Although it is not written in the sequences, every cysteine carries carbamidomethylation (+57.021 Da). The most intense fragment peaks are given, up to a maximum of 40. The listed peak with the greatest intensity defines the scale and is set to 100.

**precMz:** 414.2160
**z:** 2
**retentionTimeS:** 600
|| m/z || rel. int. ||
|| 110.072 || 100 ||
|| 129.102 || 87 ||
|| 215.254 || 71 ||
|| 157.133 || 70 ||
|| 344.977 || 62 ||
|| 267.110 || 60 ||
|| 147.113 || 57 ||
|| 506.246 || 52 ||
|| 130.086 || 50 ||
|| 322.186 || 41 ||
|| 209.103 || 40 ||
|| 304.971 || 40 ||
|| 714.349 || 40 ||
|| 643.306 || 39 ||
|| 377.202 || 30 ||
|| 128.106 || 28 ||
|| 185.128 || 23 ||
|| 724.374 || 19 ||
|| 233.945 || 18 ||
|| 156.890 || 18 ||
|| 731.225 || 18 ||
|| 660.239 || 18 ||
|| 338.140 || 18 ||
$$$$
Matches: {"LAHETEK": "high"}
Modifications: none
Formula: C35H58N10O13
Precursor error: -1.2 ppm
Backbone bonds with an ion: 5 of 6
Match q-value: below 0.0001
Stretches of unproven order: T5-E6
Assigned peaks: 110.072 -> imm(H), 129.102 -> y1-H2O, 157.133 -> a2, 267.110 -> int HE, 147.113 -> y1, 506.246 -> y4, 130.086 -> y1-NH3, 322.186 -> b3, 209.103 -> int AH, 714.349 -> y6, 643.306 -> y5, 377.202 -> y3, 185.128 -> b2

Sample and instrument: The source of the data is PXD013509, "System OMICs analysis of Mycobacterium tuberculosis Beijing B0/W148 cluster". Material from Mycobacterium tuberculosis was analysed. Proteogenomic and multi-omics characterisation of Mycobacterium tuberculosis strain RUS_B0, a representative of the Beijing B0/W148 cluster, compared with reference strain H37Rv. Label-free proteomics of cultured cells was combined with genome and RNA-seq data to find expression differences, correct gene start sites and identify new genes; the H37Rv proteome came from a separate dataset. Cells grown statically in Middlebrook 7H9 with OADC, bead-beating lysis, SDS/DTT, 1D SDS-PAGE, in-gel trypsin digestion (fractionated or total load), C18 cleanup; nano-LC C18 with Q Exactive HF, data-dependent top-25 HCD. Sample details: material: cells; medium: Middlebrook 7H9 with OADC; extract: whole-cell lysate, in-gel trypsin digest. Enzymatic digestion was performed using trypsin.